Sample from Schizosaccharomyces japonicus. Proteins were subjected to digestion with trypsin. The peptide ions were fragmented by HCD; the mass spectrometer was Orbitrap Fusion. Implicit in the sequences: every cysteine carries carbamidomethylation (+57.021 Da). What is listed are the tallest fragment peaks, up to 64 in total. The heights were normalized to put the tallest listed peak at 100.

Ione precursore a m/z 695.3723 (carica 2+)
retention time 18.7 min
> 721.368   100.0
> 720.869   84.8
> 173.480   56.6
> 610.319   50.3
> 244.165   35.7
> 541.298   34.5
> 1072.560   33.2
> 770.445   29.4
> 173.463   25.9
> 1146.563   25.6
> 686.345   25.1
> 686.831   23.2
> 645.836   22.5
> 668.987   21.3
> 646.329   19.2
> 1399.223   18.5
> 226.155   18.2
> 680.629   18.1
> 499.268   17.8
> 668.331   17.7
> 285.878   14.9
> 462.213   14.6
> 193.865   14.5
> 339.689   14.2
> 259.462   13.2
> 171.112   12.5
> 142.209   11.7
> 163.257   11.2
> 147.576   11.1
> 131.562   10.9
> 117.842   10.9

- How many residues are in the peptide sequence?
  A total of 13 residues.

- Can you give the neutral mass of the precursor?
  By the relation M = (m/z − 1.00728) × 2, M is 1388.730 Da.

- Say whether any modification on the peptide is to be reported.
  No, there is none to report.

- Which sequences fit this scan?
  VAFSSQTKPAEPK
ID confidence: 0.99

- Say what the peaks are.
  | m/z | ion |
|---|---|
| 610.319 | y11++ |
| 244.165 | y2 |
| 541.298 | y5 |
| 1072.560 | y10 |
| 770.445 | y7 |
| 1146.563 | b11 |
| 645.836 | y12++ |
| 226.155 | y2-H2O |
| 171.112 | b2 |

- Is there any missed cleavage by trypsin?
  No site was missed.

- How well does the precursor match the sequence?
  From the calculated m/z, 695.3723, an error of 0.0 ppm follows.

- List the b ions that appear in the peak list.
  b2 and b11.